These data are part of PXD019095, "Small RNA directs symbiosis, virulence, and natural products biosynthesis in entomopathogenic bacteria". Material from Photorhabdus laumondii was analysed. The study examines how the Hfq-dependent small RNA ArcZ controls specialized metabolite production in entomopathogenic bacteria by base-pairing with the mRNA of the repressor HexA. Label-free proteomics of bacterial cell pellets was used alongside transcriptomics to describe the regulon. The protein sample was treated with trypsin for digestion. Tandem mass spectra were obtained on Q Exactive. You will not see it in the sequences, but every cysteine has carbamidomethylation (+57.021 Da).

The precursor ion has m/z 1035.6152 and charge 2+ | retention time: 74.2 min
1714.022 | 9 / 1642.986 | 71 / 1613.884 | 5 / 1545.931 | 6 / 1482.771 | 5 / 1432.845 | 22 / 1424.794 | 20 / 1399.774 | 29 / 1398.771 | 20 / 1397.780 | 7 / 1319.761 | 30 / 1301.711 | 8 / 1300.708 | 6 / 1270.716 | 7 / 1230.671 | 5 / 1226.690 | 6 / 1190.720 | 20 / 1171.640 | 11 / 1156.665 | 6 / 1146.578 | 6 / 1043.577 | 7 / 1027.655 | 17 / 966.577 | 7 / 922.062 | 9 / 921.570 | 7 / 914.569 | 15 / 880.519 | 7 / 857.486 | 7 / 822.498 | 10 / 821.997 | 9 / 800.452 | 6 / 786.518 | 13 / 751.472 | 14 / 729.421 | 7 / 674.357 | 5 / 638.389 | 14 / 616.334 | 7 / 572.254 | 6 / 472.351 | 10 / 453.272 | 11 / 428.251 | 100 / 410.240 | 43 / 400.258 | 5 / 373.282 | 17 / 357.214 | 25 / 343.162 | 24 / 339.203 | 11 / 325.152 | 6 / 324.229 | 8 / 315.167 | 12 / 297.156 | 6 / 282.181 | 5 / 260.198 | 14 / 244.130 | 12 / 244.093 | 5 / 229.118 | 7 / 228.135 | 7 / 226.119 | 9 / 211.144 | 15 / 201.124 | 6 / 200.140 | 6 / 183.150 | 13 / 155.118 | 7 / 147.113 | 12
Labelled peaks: 147.113 [y1], 260.198 [y2], 373.282 [y3], 472.351 [y4], 786.518 [y7], 914.569 [y8], 1027.655 [y9], 1190.720 [y10], 1319.761 [y11], 1432.845 [y12], 1545.931 [y13], 1642.986 [y14], 821.997 [y14 2+], 1714.022 [y15], 229.118 [b2], 357.214 [b3], 428.251 [b4], 638.389 [b6], 751.472 [b7], 880.519 [b8], 1043.577 [b9], 1156.665 [b10], 339.203 [b3-H2O], 410.240 [b4-H2O], 201.124 [a2], 400.258 [a4], 183.150 [internal PI-CO], 200.140 [internal KA], 211.144 [internal PI], 228.135 [internal NI], 244.130 [internal DK], 282.181 [internal API], 315.167 [internal DKA], 324.229 [internal PII], 453.272 [internal PIIE], 616.334 [internal PIIEY], 729.421 [internal PIIEYL], 822.498 [y14 2+ M+1]
Best hit: LDKAPIIEYLQSNIVLLK
Assignment confidence: 99%
Also possible: none close
PTMs: none | Formula: C97H164N22O27 | Protein match: Aconitate hydratase B (acnB, A0A6L9JHQ3) | Species: Photorhabdus laumondii | Order taken from the database: L1-D2, S12-I14